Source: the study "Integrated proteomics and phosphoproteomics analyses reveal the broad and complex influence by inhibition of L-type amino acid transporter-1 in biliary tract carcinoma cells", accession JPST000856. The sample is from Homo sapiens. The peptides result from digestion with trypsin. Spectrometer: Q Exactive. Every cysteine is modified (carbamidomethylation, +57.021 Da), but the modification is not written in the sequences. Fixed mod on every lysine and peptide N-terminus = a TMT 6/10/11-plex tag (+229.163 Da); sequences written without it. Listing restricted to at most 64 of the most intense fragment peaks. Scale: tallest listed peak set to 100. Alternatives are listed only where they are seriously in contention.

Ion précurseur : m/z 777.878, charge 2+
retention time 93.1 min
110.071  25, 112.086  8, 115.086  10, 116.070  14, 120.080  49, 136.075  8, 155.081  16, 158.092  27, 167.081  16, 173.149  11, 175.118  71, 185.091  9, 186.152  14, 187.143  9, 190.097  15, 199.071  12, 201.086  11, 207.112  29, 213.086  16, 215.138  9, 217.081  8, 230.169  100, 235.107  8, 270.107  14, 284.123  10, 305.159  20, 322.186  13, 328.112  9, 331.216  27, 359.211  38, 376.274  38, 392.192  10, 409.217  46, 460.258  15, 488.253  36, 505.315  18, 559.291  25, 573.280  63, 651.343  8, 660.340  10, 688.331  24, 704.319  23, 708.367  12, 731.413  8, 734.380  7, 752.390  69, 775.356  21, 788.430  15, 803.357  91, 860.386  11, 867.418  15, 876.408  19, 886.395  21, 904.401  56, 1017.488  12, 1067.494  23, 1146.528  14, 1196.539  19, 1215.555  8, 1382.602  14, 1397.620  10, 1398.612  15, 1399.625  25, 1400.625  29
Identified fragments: 175.118 y1 +R | 322.186 y2 +F | 409.217 y3 +S | 651.343 y5 +LQ(deam) | 752.390 y6 +T | 867.418 y7 +N(deam) | 1067.494 y9 +AE | 1196.539 y10 +E | 359.211 b1 +E | 488.253 b2 +E | 559.291 b3 +A | 688.331 b4 +E | 803.357 b5 +N(deam) | 904.401 b6 +T | 1017.488 b7 +L | 1146.528 b8 +Q(deam) | 158.092 y1-NH3 | 305.159 y2-NH3 | 392.192 y3-NH3 | 734.380 y6-H2O | 886.395 b6-H2O | 1215.555 b9-H2O | 331.216 a1 | 460.258 a2 | 660.340 a4 | 876.408 a6 | 187.143 int TL-CO | 199.071 int N(deam)T-H2O | 201.086 int EA | 207.112 int SF-CO | 215.138 int TL | 217.081 int N(deam)T | 235.107 int SF | 112.086 R-NH3 immonium | 120.080 F immonium | 230.169 whole tag
Assignment: EEAEN(deam)TLQ(deam)SFR
Assignment confidence: secure
PTMs: deamidation on N5 and deamidation on Q8; Share of listed intensity explained: 66%; Bonds covered: 10 of 10; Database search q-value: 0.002